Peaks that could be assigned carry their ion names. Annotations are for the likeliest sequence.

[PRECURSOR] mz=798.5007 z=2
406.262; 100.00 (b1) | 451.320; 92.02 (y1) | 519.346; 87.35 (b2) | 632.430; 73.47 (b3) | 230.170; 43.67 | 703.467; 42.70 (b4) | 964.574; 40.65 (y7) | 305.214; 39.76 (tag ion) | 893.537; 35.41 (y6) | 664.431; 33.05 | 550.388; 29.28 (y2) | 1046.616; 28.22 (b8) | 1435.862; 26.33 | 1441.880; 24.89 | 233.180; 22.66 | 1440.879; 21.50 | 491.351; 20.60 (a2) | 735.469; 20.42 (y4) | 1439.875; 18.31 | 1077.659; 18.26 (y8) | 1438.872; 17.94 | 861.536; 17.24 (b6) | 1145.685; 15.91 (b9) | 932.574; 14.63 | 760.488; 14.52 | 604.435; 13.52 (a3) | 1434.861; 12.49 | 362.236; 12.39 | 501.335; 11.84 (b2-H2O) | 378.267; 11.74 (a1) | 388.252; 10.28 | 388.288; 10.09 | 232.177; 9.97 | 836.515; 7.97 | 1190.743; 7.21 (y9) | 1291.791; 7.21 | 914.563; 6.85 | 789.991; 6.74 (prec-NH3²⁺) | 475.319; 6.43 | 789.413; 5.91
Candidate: [+304.2071]-TLIATGQGVK[+304.2071] (uncertain) / [+304.2071]-TLIAGTQVGK[+304.2071] (outside chance) / [+304.2071]-TLIATGQVGK[+304.2071] (outside chance)
Observed mass: 1594.987 Da

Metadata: Species of origin: Rattus norvegicus. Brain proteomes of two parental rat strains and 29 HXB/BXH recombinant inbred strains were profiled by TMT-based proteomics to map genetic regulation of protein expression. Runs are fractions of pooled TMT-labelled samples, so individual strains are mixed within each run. The sample: material: whole brain. Peptides were produced with trypsin as the protease. The peptide ions were fragmented by HCD; the mass spectrometer was Orbitrap Fusion.